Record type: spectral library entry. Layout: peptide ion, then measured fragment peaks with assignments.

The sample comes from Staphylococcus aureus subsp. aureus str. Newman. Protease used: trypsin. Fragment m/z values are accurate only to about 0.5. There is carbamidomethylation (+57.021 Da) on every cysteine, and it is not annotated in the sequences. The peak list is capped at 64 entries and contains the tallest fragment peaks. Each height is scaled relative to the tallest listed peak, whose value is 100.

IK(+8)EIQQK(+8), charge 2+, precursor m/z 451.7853
m/z 129.02 int 2
m/z 136.05 int 1
m/z 137.05 int 12 id y1-H2O
m/z 147.06 int 4
m/z 155.06 int 2 id y1
m/z 185.08 int 2
m/z 200.10 int 2
m/z 201.10 int 2
m/z 205.21 int 4
m/z 209.10 int 3
m/z 218.09 int 4
m/z 227.13 int 1
m/z 232.17 int 1
m/z 242.13 int 1
m/z 244.21 int 2
m/z 247.18 int 1
m/z 248.17 int 2
m/z 249.27 int 1
m/z 250.15 int 9 id b2
m/z 251.12 int 3
m/z 265.15 int 2 id y2-H2O
m/z 266.18 int 2
m/z 283.21 int 2 id y2
m/z 319.29 int 5
m/z 320.21 int 2
m/z 322.20 int 4
m/z 373.19 int 5
m/z 379.24 int 7 id b3
m/z 394.55 int 11
m/z 395.26 int 38 id y6 2+
m/z 423.30 int 8
m/z 429.47 int 9
m/z 433.29 int 33
m/z 434.32 int 14
m/z 435.89 int 17
m/z 442.46 int 70 id precursor-H2O 2+
m/z 492.38 int 2 id b4
m/z 524.35 int 15 id y4
m/z 529.34 int 7
m/z 530.35 int 2
m/z 555.35 int 3
m/z 556.37 int 2
m/z 583.38 int 11
m/z 584.39 int 4
m/z 635.42 int 6 id y5-H2O
m/z 640.38 int 5
m/z 652.41 int 9
m/z 653.41 int 100 id y5
m/z 666.42 int 3
m/z 684.38 int 13
m/z 685.44 int 4
m/z 704.49 int 4
m/z 737.42 int 3
m/z 748.47 int 5 id b6
m/z 755.42 int 22
m/z 756.43 int 8
m/z 766.50 int 4
m/z 773.48 int 4
m/z 789.49 int 6 id y6
Probability: 0.99

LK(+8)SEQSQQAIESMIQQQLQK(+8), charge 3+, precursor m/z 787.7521
m/z 396.31 int 15 id y3
m/z 410.32 int 14
m/z 440.32 int 15
m/z 449.36 int 7 id b4-NH3
m/z 473.53 int 8
m/z 490.47 int 8
m/z 504.98 int 7 id b9 2+
m/z 507.48 int 9
m/z 518.07 int 8
m/z 523.54 int 8
m/z 524.39 int 24 id y4
m/z 561.30 int 10 id b10 2+
m/z 574.18 int 7
m/z 585.43 int 10
m/z 603.36 int 25
m/z 613.59 int 10
m/z 635.45 int 15 id y5-NH3
m/z 652.49 int 49 id y5
m/z 669.50 int 24 id b12 2+
m/z 671.49 int 14
m/z 672.48 int 55
m/z 673.49 int 20
m/z 674.46 int 13
m/z 725.82 int 25
m/z 726.55 int 18
m/z 735.12 int 20 id b13 2+
m/z 742.67 int 19
m/z 743.44 int 18
m/z 763.56 int 57
m/z 769.43 int 30
m/z 770.51 int 32
m/z 779.19 int 19
m/z 846.77 int 16
m/z 854.29 int 9
m/z 855.64 int 43 id b15 2+
m/z 860.62 int 8
m/z 876.55 int 22 id y7-NH3
m/z 887.59 int 8
m/z 893.63 int 67 id y7
m/z 894.62 int 19 id y7 13C
m/z 919.68 int 39 id b16 2+
m/z 950.58 int 8
m/z 962.69 int 17
m/z 974.33 int 9
m/z 975.19 int 13
m/z 983.48 int 32 id b17 2+
m/z 984.25 int 24
m/z 1001.39 int 13
m/z 1024.65 int 18 id y8
m/z 1031.80 int 14
m/z 1040.32 int 72 id b18 2+
m/z 1049.31 int 13
m/z 1094.93 int 15
m/z 1095.64 int 16
m/z 1096.28 int 13
m/z 1104.31 int 100 id b19 2+
m/z 1111.72 int 19 id y9
m/z 1146.73 int 8
m/z 1164.64 int 10
m/z 1165.71 int 8
m/z 1174.90 int 7
m/z 1240.65 int 11 id y10
m/z 1250.58 int 11
m/z 1332.40 int 7
Probability: 0.99

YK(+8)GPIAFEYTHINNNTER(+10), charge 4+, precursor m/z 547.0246
m/z 183.09 int 2
m/z 185.18 int 2 id y1
m/z 191.14 int 2
m/z 199.20 int 1
m/z 218.99 int 5
m/z 242.25 int 2
m/z 247.74 int 2
m/z 249.12 int 1
m/z 263.39 int 2
m/z 270.11 int 7
m/z 277.06 int 3
m/z 284.10 int 5
m/z 298.25 int 4
m/z 305.57 int 21
m/z 314.10 int 4 id y2
m/z 319.55 int 11
m/z 322.56 int 4
m/z 379.18 int 19 id y6 2+
m/z 379.86 int 9
m/z 393.06 int 16
m/z 393.81 int 3
m/z 415.29 int 8 id y3
m/z 443.03 int 11
m/z 443.87 int 16
m/z 455.61 int 6
m/z 457.84 int 23 id b8 2+
m/z 510.75 int 27
m/z 516.65 int 93 id y12 3+
m/z 525.43 int 13
m/z 527.24 int 11
m/z 528.65 int 16
m/z 529.36 int 16 id y4
m/z 538.10 int 42
m/z 567.38 int 13 id b5
m/z 623.69 int 9
m/z 627.59 int 16
m/z 629.48 int 12 id y16 3+
m/z 636.43 int 87 id y10 2+
m/z 637.32 int 6
m/z 638.40 int 38 id b6
m/z 682.61 int 8
m/z 692.08 int 31 id y11-H2O 2+
m/z 692.77 int 5
m/z 695.17 int 4
m/z 700.97 int 100 id y11 2+
m/z 713.31 int 4
m/z 755.57 int 5
m/z 756.56 int 9
m/z 765.71 int 11
m/z 766.43 int 5
m/z 774.50 int 65 id y12 2+
m/z 785.51 int 5 id b7
m/z 810.01 int 18 id y13 2+
m/z 814.61 int 8
m/z 829.21 int 5 id b14 2+
m/z 851.56 int 6
m/z 852.64 int 4
m/z 870.52 int 3 id y7
m/z 884.56 int 3
m/z 885.62 int 3
m/z 914.54 int 3 id b8
m/z 946.56 int 2
m/z 1012.88 int 2
m/z 1013.59 int 2
Probability: 0.99

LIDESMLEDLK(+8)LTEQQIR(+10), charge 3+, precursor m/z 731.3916
m/z 266.28 int 1
m/z 277.16 int 1
m/z 284.19 int 5
m/z 380.20 int 1
m/z 391.48 int 1
m/z 398.37 int 1
m/z 430.47 int 1
m/z 444.51 int 3
m/z 448.37 int 2
m/z 461.25 int 2
m/z 479.23 int 6
m/z 484.32 int 2
m/z 486.39 int 2
m/z 495.19 int 3
m/z 497.31 int 2
m/z 542.38 int 2
m/z 554.46 int 1
m/z 564.52 int 2
m/z 568.55 int 2
m/z 573.79 int 2
m/z 617.59 int 2
m/z 622.60 int 2
m/z 626.46 int 3
m/z 631.33 int 2 id y10 2+
m/z 667.50 int 5
m/z 688.59 int 5
m/z 695.54 int 6
m/z 696.43 int 4
m/z 703.48 int 7
m/z 713.41 int 16
m/z 714.48 int 4
m/z 719.58 int 3
m/z 752.49 int 5 id y12 2+
m/z 784.48 int 3
m/z 792.97 int 2
m/z 793.60 int 4
m/z 810.63 int 3
m/z 818.03 int 5 id y13 2+
m/z 857.33 int 2
m/z 860.84 int 2
m/z 861.60 int 8 id y14 2+
m/z 886.28 int 4
m/z 892.08 int 7
m/z 914.32 int 2
m/z 920.73 int 3
m/z 925.25 int 3
m/z 926.27 int 8 id y15 2+
m/z 951.58 int 3
m/z 974.68 int 7
m/z 982.36 int 4
m/z 983.62 int 100 id y16 2+
m/z 989.80 int 3
m/z 1010.53 int 2
m/z 1011.30 int 3
m/z 1031.23 int 6
m/z 1040.11 int 5 id y17 2+
m/z 1056.54 int 1
m/z 1087.89 int 3
m/z 1097.63 int 1
m/z 1177.88 int 1
m/z 1304.76 int 1
Probability: 0.99